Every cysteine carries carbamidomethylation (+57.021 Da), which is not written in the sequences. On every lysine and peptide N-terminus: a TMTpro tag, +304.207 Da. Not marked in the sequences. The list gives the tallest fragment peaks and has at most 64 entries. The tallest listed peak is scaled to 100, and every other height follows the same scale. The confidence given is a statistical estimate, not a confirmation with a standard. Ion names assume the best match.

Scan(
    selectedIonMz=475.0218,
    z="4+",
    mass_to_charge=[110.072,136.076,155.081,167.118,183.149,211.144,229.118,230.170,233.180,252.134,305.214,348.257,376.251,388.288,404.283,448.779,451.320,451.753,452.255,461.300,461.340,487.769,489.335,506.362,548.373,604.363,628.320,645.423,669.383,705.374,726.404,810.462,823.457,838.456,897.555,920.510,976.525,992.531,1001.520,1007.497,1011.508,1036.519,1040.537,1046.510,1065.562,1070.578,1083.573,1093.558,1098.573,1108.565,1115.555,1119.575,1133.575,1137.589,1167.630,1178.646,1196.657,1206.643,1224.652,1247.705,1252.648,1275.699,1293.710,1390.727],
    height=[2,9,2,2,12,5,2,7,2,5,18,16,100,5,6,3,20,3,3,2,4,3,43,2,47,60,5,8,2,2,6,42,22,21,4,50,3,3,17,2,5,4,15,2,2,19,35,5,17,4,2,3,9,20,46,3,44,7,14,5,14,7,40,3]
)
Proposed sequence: unassigned
Measured neutral mass: 1896.058 Da

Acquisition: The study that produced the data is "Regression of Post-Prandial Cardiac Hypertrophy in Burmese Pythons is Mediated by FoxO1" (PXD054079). Sample from Python bivittatus. The sample: material: heart ventricle tissue; mixed: pooled feeding timepoints (TMT multiplex). Protease: trypsin. The instrument in this experiment was Q Exactive HF-X. The peak lists were processed by MaxQuant, which moves fragments of known charge to their 1+ m/z.